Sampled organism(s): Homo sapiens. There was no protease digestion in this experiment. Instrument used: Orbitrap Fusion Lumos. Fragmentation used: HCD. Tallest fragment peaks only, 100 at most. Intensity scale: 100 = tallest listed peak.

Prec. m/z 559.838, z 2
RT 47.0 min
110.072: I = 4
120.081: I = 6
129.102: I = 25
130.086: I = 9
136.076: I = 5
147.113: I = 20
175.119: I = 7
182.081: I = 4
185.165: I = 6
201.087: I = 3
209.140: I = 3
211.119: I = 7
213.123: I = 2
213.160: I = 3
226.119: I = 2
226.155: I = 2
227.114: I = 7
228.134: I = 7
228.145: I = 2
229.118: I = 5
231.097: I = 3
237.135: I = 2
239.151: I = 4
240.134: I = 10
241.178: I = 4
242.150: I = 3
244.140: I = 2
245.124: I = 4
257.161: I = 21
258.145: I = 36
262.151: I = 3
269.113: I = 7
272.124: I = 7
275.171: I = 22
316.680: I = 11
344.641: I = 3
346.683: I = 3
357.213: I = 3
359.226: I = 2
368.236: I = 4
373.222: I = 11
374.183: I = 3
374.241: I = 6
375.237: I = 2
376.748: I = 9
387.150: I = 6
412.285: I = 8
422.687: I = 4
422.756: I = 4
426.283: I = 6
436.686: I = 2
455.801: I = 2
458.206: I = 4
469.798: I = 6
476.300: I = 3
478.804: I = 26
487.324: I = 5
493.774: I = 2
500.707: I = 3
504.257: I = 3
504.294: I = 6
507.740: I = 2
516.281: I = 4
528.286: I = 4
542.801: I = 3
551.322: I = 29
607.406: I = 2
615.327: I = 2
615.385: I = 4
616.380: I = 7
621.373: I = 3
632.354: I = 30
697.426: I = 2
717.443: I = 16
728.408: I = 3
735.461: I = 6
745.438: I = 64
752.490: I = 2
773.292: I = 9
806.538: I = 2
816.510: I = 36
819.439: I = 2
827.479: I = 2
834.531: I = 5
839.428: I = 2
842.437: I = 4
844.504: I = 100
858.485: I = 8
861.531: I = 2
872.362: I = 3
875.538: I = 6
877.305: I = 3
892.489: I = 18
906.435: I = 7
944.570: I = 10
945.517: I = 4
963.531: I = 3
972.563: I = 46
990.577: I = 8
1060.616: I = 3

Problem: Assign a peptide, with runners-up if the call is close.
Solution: SRFIQLVQK, almost certain

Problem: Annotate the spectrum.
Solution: 147.113: y1 +K, 275.171: y2 +Q, 374.241: y3 +V, 487.324: y4 +L, 615.385: y5 +Q, 875.538: y7 +FI, 244.140: b2 +SR, 504.294: b4 +FI, 632.354: b5 +Q, 316.680: b5^2+, 745.438: b6 +L, 373.222: b6^2+, 844.504: b7 +V, 422.756: b7^2+, 972.563: b8 +Q, 129.102: y1-18, 130.086: y1-17, 257.161: y2-18, 258.145: y2-17, 357.213: y3-17, 227.114: b2-17, 374.183: b3-17, 615.327: b5-17, 728.408: b6-17, 827.479: b7-17, 476.300: a4, 717.443: a6, 816.510: a7, 944.570: a8, 551.322: precursor-17^2+, 185.165: int. LV-28, 213.160: int. LV, 228.134: int. VQ, 242.150: int. IQ, 120.081: imm. F

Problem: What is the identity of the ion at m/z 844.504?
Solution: m/z 844.504 is due to b7, that is, the first 7 residues (SRFIQLV), charge 1+.

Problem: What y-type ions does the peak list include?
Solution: y1, y2, y3, y4, y5 and y7.

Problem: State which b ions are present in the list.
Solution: b2, b4, b5, b6, b7 and b8.

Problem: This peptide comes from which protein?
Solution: E3 ubiquitin-protein ligase HECTD3 (HECTD3, Q5T447), residues 697 to 705.